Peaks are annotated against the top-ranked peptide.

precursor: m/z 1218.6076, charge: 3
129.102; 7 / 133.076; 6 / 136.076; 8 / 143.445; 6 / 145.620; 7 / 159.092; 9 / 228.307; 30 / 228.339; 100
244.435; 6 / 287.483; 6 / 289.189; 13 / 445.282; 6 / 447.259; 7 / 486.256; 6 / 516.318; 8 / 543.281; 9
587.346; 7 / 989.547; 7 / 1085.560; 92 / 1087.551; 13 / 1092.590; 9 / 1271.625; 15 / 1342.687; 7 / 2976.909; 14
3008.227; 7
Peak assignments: 289.189 y3 +AAK | 445.282 y5 +GV | 516.318 y6 +A | 587.346 y7 +A | 1085.560 y12 | 543.281 y12 2+ | 1271.625 y13 +W | 1342.687 y14 +A | 486.256 b5 | 129.102 y1-H2O | 136.076 imm(Y) | 159.092 imm(W)
Proposed peptides:
- VSEGLSLAGGVKSALTEYYASNNAWPTDNAAAGVAAK (0.60)

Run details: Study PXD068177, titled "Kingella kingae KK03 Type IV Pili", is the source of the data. The sample under study is from Kingella kingae PYKK081. Conditions of this sample: strain: KK03; genotype: wild type; material: purified type IV pili; medium: chocolate agar. The proteins had been digested by trypsin. MS instrument: Orbitrap Exploris 480.